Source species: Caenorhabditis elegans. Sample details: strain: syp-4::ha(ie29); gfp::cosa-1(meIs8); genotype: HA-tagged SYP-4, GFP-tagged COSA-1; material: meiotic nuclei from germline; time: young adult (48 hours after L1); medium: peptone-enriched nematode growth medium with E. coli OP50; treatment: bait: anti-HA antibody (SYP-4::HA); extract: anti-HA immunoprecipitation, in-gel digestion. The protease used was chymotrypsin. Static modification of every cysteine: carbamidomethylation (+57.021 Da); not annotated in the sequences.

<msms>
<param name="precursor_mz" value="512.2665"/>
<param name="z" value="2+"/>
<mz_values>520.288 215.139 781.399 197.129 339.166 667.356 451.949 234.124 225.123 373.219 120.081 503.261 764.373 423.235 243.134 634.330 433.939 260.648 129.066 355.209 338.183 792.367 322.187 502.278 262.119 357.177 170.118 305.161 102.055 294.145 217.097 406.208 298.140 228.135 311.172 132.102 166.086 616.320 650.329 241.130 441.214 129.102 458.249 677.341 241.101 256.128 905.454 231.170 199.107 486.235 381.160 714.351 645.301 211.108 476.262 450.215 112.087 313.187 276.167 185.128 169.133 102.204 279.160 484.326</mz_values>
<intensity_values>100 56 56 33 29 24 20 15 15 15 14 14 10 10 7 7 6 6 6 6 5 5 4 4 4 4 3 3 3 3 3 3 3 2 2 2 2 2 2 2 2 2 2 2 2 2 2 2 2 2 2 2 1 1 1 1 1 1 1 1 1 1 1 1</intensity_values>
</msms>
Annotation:
102.055	a1
112.087	imm(R-NH3)
120.081	imm(F)
166.086	y1
199.107	internal PT
215.139	a2
225.123	b2-H2O
228.135	internal IN
234.124	internal NF-CO
243.134	b2
260.648	y4^2+
262.119	internal NF
305.161	y2-NH3
322.187	y2
339.166	b3-H2O
355.209	internal PTR
357.177	b3
406.208	y3-NH3
423.235	y3
486.235	b4-H2O
502.278	y4-H2O
503.261	parent-H2O^2+
520.288	y4
650.329	y5-NH3
667.356	y5
764.373	y6-NH3
781.399	y6
Top candidate: EINFPTRF (confidence 99%)
Taxon: Caenorhabditis elegans; Measured neutral mass: 1022.518 Da; Cleavage: one end was not made by the enzyme